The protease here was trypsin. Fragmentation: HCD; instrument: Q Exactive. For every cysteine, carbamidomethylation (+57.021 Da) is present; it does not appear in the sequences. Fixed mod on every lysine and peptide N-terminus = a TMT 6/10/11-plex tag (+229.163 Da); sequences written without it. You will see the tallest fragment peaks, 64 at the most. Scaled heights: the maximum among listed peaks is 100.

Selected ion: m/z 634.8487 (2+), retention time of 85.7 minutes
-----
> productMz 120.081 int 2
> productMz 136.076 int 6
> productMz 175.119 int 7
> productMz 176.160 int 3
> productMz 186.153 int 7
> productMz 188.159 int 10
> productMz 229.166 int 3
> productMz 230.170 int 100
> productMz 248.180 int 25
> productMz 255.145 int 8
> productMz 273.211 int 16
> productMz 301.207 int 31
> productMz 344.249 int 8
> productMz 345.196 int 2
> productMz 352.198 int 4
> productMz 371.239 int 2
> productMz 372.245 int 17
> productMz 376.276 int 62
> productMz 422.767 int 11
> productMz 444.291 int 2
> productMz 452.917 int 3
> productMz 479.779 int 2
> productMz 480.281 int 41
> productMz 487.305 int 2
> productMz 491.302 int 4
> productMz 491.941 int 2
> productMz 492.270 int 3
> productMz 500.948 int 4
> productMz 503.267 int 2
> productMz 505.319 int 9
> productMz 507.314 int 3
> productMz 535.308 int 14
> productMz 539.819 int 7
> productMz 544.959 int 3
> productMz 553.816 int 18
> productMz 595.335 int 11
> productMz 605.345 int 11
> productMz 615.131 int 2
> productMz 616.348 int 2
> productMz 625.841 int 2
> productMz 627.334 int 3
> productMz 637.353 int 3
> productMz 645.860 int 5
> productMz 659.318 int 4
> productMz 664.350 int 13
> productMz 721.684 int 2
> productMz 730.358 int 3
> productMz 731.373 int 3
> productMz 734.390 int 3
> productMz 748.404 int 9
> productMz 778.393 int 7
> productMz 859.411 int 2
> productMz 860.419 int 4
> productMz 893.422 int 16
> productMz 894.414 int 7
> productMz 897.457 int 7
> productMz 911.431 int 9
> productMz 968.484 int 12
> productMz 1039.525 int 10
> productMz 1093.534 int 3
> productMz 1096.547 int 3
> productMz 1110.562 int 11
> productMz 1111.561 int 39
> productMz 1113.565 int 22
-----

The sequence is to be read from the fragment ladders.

A neutral mass of 1267.683 Da follows from the precursor at m/z 634.8487 with charge 2+.

Take water plus a proton (19.018) as the start and read the y series from the C-terminus:
y1 376.276: +357.258 = K(+229.16)
y2 491.302: +115.026 = D
y3 605.345: +114.043 = N
y4 734.390: +129.045 = E
y5 897.457: +163.067 = Y
y6 968.484: +71.027 = A
Subtracting the last y ion from MH+: 300.21 = A with the terminal +229.16

The b ladder begins at 1.007 (a proton) and is read from the N-terminus:
b1 301.207: +300.200 = A with the terminal +229.16
b2 372.245: +71.038 = A
b3 535.308: +163.063 = Y
b4 664.350: +129.042 = E
b5 778.393: +114.043 = N
b6 893.422: +115.029 = D
Spacing between the final b ion and MH+ minus water: 357.26 = K(+229.16)

The matching peptide is AAYENDK; 1267.681 Da is its calculated mass.

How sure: 99%
Annotated peaks:
| m/z | ion |
|---|---|
| 136.076 | imm(Y) |
| 230.170 | whole tag |
| 273.211 | a1 |
| 301.207 | b1 |
| 344.249 | a2 |
| 372.245 | b2 |
| 376.276 | y1 |
| 491.302 | y2 |
| 507.314 | a3 |
| 535.308 | b3 |
| 605.345 | y3 |
| 625.841 | prec-18^2 |
| 664.350 | b4 |
| 734.390 | y4 |
| 778.393 | b5 |
| 893.422 | b6 |
| 897.457 | y5 |
| 968.484 | y6 |